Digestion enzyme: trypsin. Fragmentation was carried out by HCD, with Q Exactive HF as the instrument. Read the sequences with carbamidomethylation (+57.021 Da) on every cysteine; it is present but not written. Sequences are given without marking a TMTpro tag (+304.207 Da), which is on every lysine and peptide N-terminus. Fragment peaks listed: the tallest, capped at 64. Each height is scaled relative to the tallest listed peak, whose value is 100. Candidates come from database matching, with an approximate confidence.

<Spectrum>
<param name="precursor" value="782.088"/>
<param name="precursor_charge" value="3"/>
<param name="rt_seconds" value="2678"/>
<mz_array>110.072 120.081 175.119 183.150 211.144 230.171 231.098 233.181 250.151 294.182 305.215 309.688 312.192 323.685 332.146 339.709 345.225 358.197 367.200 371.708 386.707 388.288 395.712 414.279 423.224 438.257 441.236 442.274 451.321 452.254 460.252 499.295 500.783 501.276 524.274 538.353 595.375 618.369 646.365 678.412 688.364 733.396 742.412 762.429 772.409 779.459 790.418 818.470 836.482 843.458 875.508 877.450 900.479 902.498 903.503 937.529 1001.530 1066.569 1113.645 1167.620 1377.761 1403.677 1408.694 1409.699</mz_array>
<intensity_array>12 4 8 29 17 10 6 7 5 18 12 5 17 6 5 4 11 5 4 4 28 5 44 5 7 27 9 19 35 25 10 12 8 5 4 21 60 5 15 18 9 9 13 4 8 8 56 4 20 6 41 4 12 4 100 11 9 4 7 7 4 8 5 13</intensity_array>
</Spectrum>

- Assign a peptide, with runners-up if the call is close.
  HGFSGIPITETGTM(ox)GSK (secure, 99%)

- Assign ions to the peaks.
    110.072 immonium H
  120.081 immonium F
  183.150 internal IP-28
  211.144 internal IP
  231.098 internal TE
  250.151 b2^2
  294.182 internal PIT-18
  305.215 intact tag
  312.192 internal PIT
  323.685 b3^2
  332.146 internal TET
  339.709 y4-64^2
  358.197 b4-18^2
  367.200 b4^2
  371.708 y4^2
  386.707 b5-18^2
  395.712 b5^2
  414.279 a1
  441.236 internal PITE
  442.274 b1
  451.321 y1
  452.254 b6^2
  499.295 b2
  500.783 b7^2
  538.353 y2
  595.375 y3
  618.369 a3
  646.365 b3
  678.412 y4-64
  733.396 b4
  742.412 y4
  772.409 b5-18
  779.459 y5-64
  790.418 b5
  836.482 y6-64
  843.458 y5
  875.508 a6
  900.479 y6
  903.503 b6
  937.529 y7-64
  1001.530 y7
  1066.569 y8-64
  1113.645 b8
  1167.620 y9-64
  1377.761 y11-64
Probable second peptide in the scan: EQISDIDDAVR/2 at m/z 782.91, with y1 175.119, y3 345.225, y4 460.252, y6 688.364, b4 762.429